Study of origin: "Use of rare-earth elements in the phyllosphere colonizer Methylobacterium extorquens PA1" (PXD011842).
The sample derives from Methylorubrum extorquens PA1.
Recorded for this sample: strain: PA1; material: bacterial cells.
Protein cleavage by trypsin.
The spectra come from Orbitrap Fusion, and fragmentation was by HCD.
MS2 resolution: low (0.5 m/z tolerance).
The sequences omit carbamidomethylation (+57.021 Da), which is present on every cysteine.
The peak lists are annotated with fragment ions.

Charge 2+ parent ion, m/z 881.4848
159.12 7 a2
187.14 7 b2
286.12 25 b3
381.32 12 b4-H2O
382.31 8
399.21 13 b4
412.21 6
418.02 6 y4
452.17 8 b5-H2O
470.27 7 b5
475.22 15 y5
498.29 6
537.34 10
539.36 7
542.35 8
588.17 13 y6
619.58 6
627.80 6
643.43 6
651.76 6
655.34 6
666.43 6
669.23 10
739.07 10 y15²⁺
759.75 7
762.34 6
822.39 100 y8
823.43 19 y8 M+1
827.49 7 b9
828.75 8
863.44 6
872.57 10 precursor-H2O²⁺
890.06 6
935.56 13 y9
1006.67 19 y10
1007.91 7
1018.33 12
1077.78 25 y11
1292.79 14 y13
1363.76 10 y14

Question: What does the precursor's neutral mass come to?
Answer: Taking the proton mass 1.00728 off the m/z and then multiplying by 2 gives 1760.955 Da.

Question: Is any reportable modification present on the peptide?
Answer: No reportable modification.

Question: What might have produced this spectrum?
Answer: SVVLASQAAIPHLGEGGR - very high, 99%

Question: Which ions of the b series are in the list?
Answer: b2, b3, b4, b5 and b9.

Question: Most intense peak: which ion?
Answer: m/z 822.39, ion y8, the last 8 residues (PHLGEGGR), charge 1+.

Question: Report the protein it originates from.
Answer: Putative short-chain dehydrogenase/reductase SDR (TK0001_2285, A0A2N9ANE0), residues 118 to 135 (not unique: other genes encoding it, 1).

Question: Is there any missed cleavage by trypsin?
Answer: No site was missed.